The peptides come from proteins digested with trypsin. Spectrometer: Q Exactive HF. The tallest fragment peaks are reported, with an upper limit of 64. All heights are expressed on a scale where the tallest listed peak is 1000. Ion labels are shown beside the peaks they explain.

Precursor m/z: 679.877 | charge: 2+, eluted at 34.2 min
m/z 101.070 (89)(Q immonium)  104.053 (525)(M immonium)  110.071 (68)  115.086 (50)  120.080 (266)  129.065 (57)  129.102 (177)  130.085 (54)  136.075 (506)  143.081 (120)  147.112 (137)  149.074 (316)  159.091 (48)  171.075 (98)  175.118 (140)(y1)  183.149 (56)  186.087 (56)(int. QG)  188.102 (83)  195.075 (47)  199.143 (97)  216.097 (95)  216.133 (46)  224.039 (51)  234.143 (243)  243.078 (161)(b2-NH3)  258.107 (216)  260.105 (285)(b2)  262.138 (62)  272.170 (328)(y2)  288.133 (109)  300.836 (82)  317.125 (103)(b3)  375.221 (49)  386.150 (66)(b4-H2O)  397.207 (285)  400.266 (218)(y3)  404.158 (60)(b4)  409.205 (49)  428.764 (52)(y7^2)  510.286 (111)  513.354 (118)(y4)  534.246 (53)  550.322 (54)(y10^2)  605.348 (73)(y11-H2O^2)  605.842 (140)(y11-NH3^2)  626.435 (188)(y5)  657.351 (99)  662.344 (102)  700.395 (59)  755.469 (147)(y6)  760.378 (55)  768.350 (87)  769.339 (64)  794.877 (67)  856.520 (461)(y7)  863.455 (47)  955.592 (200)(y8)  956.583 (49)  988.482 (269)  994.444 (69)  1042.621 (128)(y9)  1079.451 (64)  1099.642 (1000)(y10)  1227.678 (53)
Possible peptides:
- MQGSVTELLKPR 75%
Precursor neutral mass: 1357.739 Da